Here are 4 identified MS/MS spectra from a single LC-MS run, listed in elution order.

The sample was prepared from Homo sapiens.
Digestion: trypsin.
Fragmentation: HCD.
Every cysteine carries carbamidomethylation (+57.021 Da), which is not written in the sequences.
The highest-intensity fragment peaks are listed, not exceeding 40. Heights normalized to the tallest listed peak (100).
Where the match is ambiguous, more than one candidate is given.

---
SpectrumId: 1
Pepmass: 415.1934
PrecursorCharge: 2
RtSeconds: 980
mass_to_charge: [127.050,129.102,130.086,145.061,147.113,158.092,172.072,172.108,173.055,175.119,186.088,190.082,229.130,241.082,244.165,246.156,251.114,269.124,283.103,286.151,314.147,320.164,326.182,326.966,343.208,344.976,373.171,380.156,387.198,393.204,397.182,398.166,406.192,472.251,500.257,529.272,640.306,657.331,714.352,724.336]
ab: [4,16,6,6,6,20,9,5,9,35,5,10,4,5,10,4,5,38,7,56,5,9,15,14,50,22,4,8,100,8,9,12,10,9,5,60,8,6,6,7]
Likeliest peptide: N[Deamidated]GQGEPAR
Assignment confidence: confident, 99%
Calculated mass: 828.3726 Da
Source protein: Peptidyl-prolyl cis-trans isomerase NIMA-interacting 1 (PIN1, Q13526)
Organism: Homo sapiens
Neutral mass: 828.372 Da
Interpreted peaks:
- a_2, 145.061
- y_1-NH3, 158.092
- b_2, 173.055
- y_1, 175.119
- GQ internal, 186.088
- y_2-NH3, 229.130
- y_2, 246.156
- b_3-H2O, 283.103
- y_6-H2O(2+), 320.164
- y_3-NH3, 326.182
- y_3, 343.208
- precursor-H2O(2+), 406.192
- y_4, 472.251
- y_5, 529.272
- y_6-NH3, 640.306
- y_6, 657.331
- y_7, 714.352

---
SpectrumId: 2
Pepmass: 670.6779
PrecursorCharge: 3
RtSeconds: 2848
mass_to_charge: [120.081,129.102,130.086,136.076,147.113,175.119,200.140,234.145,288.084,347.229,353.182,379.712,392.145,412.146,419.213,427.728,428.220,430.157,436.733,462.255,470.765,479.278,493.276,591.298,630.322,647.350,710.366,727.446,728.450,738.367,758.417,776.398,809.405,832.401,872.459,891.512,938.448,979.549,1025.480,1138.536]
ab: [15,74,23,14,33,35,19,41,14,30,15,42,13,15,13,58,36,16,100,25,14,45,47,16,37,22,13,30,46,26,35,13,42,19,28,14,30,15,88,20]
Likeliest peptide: RKETDKNISEAFEDLSK
Assignment confidence: confident, 99%
Calculated mass: 2009.0065 Da
Source protein: Vacuolar protein-sorting-associated protein 36 (VPS36, Q86VN1)
Organism: Homo sapiens
Neutral mass: 2009.012 Da
Interpreted peaks:
- imm F, 120.081
- y_1-H2O, 129.102
- y_1-NH3, 130.086
- y_1, 147.113
- y_2, 234.145
- y_3, 347.229
- b_6(2+), 379.712
- FED internal, 392.145
- b_7-H2O(2+), 427.728
- b_7-NH3(2+), 428.220
- b_7(2+), 436.733
- y_4, 462.255
- b_8(2+), 493.276
- y_5, 591.298
- b_5, 630.322
- b_12(2+), 710.366
- y_6, 738.367
- b_6, 758.417
- y_7, 809.405
- b_14(2+), 832.401
- b_7, 872.459
- y_8, 938.448
- y_9, 1025.480

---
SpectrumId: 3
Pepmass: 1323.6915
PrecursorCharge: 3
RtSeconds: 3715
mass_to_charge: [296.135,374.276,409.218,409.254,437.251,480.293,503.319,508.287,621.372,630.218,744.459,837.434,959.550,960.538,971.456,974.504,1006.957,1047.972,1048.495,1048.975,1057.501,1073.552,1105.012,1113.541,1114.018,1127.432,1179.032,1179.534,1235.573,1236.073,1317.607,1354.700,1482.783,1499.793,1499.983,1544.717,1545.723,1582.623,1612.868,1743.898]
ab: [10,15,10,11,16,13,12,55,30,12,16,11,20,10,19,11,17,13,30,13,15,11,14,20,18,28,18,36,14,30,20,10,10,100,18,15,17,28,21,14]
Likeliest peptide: VISHAISEHVEDAGVHSGDATLMLPTQTISQGAIEKVK
Assignment confidence: fairly confident, 90%
Calculated mass: 3968.0313 Da
Source protein: Carbamoyl-phosphate synthase [ammonia], mitochondrial (CPS1, P31327)
Organism: Homo sapiens
Neutral mass: 3968.053 Da
Interpreted peaks:
- SHA internal, 296.135
- y_3, 374.276
- ISHA internal, 409.218
- a_4, 409.254
- b_4, 437.251
- a_5, 480.293
- y_4, 503.319
- b_5, 508.287
- b_6, 621.372
- y_7, 744.459
- y_9, 959.550
- b_9, 974.504
- b_22(2+), 1113.541

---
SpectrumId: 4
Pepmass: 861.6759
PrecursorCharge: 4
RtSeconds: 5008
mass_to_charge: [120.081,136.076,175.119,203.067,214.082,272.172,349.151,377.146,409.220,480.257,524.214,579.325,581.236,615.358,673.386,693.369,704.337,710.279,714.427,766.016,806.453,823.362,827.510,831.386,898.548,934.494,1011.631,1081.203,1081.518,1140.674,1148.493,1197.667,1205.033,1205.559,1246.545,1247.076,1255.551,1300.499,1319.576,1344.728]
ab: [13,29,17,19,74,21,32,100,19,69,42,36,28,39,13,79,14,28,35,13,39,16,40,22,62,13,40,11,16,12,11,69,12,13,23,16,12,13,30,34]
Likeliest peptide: SDEDYLYREELAQFHRDGALTQLNVAFSR
Assignment confidence: fairly confident, 90%
Calculated mass: 3442.6542 Da
Source protein: NADPH--cytochrome P450 reductase (POR, P16435)
Organism: Homo sapiens
Neutral mass: 3442.674 Da
Interpreted peaks:
- imm F, 120.081
- imm Y, 136.076
- y_1, 175.119
- b_2, 203.067
- y_3, 409.220
- y_4, 480.257
- y_5, 579.325
- y_6, 693.369
- b_19(3+), 766.016
- y_7, 806.453
- y_27(3+), 1081.203
- b_21-NH3(2+), 1247.076